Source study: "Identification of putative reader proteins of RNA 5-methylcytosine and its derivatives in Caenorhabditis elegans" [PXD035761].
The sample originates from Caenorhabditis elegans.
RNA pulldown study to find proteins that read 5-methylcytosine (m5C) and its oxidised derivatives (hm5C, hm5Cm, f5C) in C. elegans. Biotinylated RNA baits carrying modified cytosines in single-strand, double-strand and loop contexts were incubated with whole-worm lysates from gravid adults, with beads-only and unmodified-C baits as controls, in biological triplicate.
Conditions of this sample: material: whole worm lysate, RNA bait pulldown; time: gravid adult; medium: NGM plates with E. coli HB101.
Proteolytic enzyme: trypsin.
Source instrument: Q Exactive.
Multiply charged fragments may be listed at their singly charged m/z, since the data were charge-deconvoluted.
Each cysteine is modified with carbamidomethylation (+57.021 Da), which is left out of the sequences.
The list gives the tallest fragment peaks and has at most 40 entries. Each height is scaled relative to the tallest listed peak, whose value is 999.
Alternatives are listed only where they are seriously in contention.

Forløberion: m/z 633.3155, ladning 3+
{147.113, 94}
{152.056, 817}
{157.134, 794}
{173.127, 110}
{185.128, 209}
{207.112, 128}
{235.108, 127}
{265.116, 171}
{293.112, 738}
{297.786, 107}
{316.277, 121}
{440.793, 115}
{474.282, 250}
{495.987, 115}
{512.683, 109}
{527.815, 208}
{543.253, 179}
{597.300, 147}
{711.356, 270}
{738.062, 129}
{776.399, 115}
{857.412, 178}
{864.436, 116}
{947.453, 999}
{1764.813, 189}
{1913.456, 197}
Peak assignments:
y1 147.113
a2 157.134
b2 185.128
internal-AY-CO 207.112
internal-AY 235.108
internal-YE-CO 265.116
internal-YE 293.112
y4 474.282
y10^2+ 597.300
y12^2+ 711.356
y14^2+ 857.412
y8 947.453
Potential peptides:
* LAYEIDFVTEQDGNRK, probability 90%
Modified residues: none
Calculated monoisotopic mass: 1896.9218 Da
Error: +1.5 ppm
Matched intensity: 61%
Backbone bonds with an ion: 6 of 15
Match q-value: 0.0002
Source protein: Structural maintenance of chromosomes protein 1 (him-1, O01789)
Protein's organism: Caenorhabditis elegans
Neutral mass: 1896.925 Da
Order not shown by the fragments: L1-A2, Y3-E4, I5-D6, F7-V8, T9-D12, G13-R15